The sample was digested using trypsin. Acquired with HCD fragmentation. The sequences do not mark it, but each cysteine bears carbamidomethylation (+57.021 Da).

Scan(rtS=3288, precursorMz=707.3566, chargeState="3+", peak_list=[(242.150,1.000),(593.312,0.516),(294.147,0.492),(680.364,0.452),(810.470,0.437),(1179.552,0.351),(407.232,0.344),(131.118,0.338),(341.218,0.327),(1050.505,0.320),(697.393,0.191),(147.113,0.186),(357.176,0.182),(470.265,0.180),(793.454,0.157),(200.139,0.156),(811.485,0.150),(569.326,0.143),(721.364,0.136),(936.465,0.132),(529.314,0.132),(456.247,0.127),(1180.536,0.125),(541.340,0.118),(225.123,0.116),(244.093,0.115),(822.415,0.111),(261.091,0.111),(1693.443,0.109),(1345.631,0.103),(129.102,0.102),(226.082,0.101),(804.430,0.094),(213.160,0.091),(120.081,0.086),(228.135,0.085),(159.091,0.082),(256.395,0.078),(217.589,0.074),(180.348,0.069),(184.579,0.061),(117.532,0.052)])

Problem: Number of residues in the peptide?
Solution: 17 residues.

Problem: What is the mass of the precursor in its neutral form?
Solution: Neutral mass: 2119.048 Da; formula: (m/z − 1.00728) × 3.

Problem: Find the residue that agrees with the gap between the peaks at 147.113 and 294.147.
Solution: A residue mass of 147.035, that of methionine (M) with oxidation, matches the observed gap of 147.034.

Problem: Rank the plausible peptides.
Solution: LQVLENIMENNTQWLM[Oxidation]K - 0.99

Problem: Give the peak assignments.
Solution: y1 = 147.113; y2 = 294.147; y3 = 407.232; y4 = 593.312; y5 = 721.364; y6 = 822.415; y7 = 936.465; y8 = 1050.505; y9 = 1179.552; b2 = 242.150; b3 = 341.218; b6 = 697.393; b7 = 810.470; y1-H2O = 129.102; y4-CH4SO = 529.314; b2-NH3 = 225.123; b6-NH3 = 680.364; b7-NH3 = 793.454; internal QV-CO = 200.139; internal VL = 213.160; internal EN-H2O = 226.082; internal QV = 228.135; internal EN = 244.093; internal ME = 261.091; internal LEN = 357.176; internal VLEN = 456.247; internal QVLE = 470.265; immonium W = 159.091